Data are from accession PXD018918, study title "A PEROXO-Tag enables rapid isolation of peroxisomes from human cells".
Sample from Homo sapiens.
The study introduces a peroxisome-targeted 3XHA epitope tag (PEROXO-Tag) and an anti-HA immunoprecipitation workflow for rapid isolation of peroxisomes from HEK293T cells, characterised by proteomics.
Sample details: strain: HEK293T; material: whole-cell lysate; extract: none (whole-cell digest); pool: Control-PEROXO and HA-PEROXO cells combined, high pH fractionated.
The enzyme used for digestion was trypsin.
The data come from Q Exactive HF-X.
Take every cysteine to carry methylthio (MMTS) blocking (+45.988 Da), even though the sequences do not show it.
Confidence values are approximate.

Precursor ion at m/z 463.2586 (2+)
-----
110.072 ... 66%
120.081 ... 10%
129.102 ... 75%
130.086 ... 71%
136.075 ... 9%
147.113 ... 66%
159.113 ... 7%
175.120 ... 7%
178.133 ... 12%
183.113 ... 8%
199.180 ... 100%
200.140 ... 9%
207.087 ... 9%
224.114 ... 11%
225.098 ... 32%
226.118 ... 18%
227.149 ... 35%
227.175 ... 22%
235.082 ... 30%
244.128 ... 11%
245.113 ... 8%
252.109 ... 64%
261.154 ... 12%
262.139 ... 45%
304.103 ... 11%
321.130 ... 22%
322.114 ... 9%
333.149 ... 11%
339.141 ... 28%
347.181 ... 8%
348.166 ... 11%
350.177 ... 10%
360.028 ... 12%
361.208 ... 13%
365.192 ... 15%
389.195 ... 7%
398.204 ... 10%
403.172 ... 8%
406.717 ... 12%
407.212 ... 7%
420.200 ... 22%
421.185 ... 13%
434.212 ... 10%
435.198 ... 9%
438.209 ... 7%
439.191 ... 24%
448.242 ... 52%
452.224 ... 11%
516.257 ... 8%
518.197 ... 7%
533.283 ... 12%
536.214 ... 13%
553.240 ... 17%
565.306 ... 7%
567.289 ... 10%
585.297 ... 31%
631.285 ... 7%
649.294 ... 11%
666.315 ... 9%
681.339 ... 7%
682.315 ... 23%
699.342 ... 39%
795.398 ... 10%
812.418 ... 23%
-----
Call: ILNHSVDK (confidence 0.65) or IINHSVDK (confidence 0.35)
Mass alone cannot separate the I and L versions.
Precursor neutral mass: 924.503 Da
What each peak is (best match): Imm-H at 110.072, y1-H2O+ at 129.102, y1-NH3+ at 130.086, y1+ at 147.113, a2+ at 199.180, int HS-H2O at 207.087, int NH-CO at 224.114, int HS at 225.098, b2+ at 227.175, y2-H2O+ at 244.128, y2-NH3+ at 245.113, int NH at 252.109, y2+ at 262.139, int NHS-H2O at 321.130, int NHS at 339.141, y6++ at 350.177, y3+ at 361.208, int LNH at 365.192, y7-NH3++ at 398.204, y7++ at 406.717, int NHSV at 438.209, int HSVD at 439.191, y4+ at 448.242, int LNHS at 452.224, b5+ at 565.306, y5-H2O+ at 567.289, y5+ at 585.297, y6-H2O+ at 681.339, y6-NH3+ at 682.315, y6+ at 699.342, y7-NH3+ at 795.398, y7+ at 812.418